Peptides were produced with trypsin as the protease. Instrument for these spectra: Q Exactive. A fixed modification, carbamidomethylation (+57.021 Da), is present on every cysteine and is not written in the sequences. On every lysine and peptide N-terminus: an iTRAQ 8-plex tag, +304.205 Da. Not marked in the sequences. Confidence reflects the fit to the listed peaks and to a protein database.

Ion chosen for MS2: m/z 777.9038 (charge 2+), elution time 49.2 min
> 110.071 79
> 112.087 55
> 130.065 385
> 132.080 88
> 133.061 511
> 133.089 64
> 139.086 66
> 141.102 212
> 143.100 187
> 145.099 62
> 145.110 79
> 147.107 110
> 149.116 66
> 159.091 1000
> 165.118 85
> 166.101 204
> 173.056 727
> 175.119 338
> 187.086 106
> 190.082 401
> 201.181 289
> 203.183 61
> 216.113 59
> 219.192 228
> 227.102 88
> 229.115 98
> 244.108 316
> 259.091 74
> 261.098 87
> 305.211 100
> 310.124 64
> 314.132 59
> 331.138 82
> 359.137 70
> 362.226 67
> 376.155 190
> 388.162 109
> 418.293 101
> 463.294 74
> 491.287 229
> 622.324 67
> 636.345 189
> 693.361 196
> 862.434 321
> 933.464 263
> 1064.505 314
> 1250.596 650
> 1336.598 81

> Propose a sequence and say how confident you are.
WMAPESINFR
Posterior probability: 0.98

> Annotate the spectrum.
175.119 = y1; 636.345 = y5; 862.434 = y7; 933.464 = y8; 1064.505 = y9; 491.287 = b1; 622.324 = b2; 693.361 = b3; 463.294 = a1; 314.132 = internal PES; 112.087 = imm R-NH3; 159.091 = imm W; 305.211 = cleaved tag

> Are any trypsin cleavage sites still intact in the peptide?
No site was missed.

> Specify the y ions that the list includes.
y1, y5, y7, y8 and y9.